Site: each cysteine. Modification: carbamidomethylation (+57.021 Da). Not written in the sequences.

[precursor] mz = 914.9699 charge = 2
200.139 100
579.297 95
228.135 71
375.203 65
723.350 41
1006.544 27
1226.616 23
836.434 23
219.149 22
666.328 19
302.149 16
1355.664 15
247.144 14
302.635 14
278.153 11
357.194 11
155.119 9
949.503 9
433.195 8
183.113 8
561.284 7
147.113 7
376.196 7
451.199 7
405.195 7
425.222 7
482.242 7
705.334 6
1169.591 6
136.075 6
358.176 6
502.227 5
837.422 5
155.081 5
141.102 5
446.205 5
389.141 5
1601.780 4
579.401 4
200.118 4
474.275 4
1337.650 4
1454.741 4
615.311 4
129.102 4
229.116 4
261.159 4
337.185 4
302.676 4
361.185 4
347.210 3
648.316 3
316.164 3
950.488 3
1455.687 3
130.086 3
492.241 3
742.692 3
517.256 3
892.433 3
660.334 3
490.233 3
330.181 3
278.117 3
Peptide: NIFVEGYGLLGSPGFMK
Chance of being right: 99%
Matched intensity: 80%
Cleavages seen: 14 of 16
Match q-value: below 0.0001
Protein: Aldo keto reductase family 1 member B4 (EmuJ_000156300, A0A087VZT1)
Taxon: Echinococcus multilocularis
Neutral mass: 1827.925 Da
Order not shown by the fragments: N1-I2, G8-L9
Fragment matches: 129.102 y_1-18 | 130.086 y_1-17 | 136.075 Y immonium | 147.113 y_1 | 155.081 int. PG | 200.139 a_2 | 219.149 int. FV-28 | 228.135 b_2 | 229.116 int. VE | 247.144 int. FV | 261.159 int. IF | 278.153 y_2 | 302.149 int. PGF | 347.210 a_3 | 357.194 b_3-18 | 358.176 b_3-17 | 375.203 b_3 | 425.222 y_3 | 474.275 b_4 | 482.242 y_4 | 579.297 y_5 | 648.316 y_6-18 | 660.334 b_6 | 666.328 y_6 | 705.334 y_7-18 | 723.350 y_7 | 836.434 y_8 | 1006.544 y_10 | 1169.591 y_11 | 1226.616 y_12 | 1337.650 y_13-18 | 1355.664 y_13 | 1454.741 y_14

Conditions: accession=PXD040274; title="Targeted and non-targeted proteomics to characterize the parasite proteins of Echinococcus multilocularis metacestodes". The sample was taken from Echinococcus multilocularis. Conditions of this sample: material: metacestode vesicle tissue; method: nanoLC C18, Q Exactive, data-dependent label-free. The digesting enzyme was trypsin. Fragmentation mode: HCD.